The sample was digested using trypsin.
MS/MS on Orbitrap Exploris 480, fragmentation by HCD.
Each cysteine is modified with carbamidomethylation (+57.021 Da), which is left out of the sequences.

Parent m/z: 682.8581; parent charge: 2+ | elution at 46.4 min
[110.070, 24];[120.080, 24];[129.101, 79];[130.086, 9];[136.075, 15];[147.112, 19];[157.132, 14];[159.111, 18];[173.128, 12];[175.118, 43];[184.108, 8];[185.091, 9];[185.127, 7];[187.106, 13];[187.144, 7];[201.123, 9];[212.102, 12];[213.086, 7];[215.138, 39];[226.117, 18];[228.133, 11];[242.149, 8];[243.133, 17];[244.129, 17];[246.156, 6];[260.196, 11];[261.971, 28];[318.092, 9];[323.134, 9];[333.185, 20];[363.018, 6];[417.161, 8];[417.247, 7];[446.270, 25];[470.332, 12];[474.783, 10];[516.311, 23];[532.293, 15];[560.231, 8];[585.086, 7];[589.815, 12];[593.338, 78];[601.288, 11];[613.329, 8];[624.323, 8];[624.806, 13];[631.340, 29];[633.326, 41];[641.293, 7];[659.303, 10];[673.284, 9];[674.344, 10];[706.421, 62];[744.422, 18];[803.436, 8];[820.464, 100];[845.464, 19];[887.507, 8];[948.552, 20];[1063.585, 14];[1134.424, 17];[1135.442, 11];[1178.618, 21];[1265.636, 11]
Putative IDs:
  VSDDKNIFLSAR - 99%
PTMs: none | Monoisotopic mass: 1363.7096 Da | Cleavages seen: 11 of 11 | Neutral mass: 1363.702 Da | Cleavage: one end was not made by the enzyme | Residues whose order the peaks leave open: none
Ion assignments: 820.464 y_7 | 593.338 y_5 | 706.421 y_6 | 175.118 y_1 | 633.326 y_11(2+) | 446.270 y_4 | 120.080 imm(F) | 1178.618 y_10 | 948.552 y_8 | 333.185 y_3 | 159.111 a_2 | 244.129 DK internal | 532.293 y_9(2+) | 1063.585 y_9 | 624.806 y_11-17(2+) | 187.106 b_2 | 589.815 y_10(2+) | 173.128 LS-28 internal | 1265.636 y_11 | 228.133 NI internal | 474.783 y_8(2+) | 659.303 b_6 | 674.344 precursor-17(2+) | 318.092 SDD internal | 201.123 LS internal | 417.161 b_4 | 624.323 y_11-18(2+) | 803.436 y_7-17 | 641.293 b_6-18 | 246.156 y_2